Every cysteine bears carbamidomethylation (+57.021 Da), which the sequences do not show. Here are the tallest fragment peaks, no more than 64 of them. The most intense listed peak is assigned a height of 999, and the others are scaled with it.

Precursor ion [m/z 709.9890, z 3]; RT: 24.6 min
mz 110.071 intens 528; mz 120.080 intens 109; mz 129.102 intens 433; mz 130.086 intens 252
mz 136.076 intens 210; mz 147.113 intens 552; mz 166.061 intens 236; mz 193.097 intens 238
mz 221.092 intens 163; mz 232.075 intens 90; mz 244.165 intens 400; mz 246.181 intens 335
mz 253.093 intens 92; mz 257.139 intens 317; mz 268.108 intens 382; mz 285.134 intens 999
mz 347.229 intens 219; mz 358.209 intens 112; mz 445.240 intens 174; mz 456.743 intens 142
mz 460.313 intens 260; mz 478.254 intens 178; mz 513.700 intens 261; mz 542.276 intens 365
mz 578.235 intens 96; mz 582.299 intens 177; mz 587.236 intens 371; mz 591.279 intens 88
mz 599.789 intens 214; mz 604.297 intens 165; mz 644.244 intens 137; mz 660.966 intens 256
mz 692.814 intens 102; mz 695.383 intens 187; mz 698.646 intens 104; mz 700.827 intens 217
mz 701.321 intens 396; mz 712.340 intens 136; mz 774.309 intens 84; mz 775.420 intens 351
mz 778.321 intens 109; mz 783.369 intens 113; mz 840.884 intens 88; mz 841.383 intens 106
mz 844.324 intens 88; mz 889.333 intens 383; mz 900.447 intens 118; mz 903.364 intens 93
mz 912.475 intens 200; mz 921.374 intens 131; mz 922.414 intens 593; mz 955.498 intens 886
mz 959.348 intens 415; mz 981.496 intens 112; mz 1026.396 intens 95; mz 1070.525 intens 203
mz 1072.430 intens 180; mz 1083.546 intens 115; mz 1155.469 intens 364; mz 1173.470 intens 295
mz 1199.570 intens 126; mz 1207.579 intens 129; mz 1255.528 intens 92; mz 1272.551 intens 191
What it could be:
* FHYDNTE(me)HDPYLHSNPK | 85%
Calculated mass: 2126.9446 Da; Precursor error: +0.3 ppm; Explained intensity: 55%; Bond coverage: 14 of 16; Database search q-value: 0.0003; Neutral mass: 2126.945 Da; Order not fixed by the main ion series: N5-T6, P10-Y11
Interpreted peaks: Imm-H = 110.07; Imm-F = 120.08; y1-H2O = 129.10; y1-NH3 = 130.09; Imm-Y = 136.08; y1 = 147.11; y2 = 244.17; HD internal = 253.09; a2 = 257.14; b2 = 285.13; y3 = 358.21; y4 = 445.24; y8^2 = 478.25; y5 = 582.30; b9^2 = 587.24; y10^2 = 604.30; y16^3 = 660.97; y6 = 695.38; PYLHSN internal = 712.34; b6 = 778.32; y13^2 = 783.37; y14^2 = 840.88; y14^2 iso1 = 841.38; b7-H2O = 903.36; b7 = 921.37; y15^2 = 922.41; y8 = 955.50; y9 = 1070.53; b9 = 1173.47; y10 = 1207.58

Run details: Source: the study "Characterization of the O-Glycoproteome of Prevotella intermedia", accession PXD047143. This one is from Prevotella intermedia ATCC 25611 = DSM 20706. Sample details: strain: ATCC 25611. enzyme=trypsin. Acquisition instrument: Orbitrap Fusion Lumos.